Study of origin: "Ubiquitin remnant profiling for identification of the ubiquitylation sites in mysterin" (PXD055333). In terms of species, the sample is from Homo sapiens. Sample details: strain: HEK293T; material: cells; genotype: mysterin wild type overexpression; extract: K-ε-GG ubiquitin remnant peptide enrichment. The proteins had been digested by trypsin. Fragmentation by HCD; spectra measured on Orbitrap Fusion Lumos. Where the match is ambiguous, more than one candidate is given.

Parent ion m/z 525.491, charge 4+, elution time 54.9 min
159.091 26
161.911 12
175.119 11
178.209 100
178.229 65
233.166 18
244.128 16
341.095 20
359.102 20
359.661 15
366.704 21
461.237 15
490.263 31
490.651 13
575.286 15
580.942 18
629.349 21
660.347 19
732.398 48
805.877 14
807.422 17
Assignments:
175.119  y1
490.263  y4
732.398  y5
366.704  y5 2+
359.102  b3-H2O
Call: ESC[+57.0215]VFHQGC[+57.0215]YVK[+114.0429]DLSR 60%
Observed mass: 2097.935 Da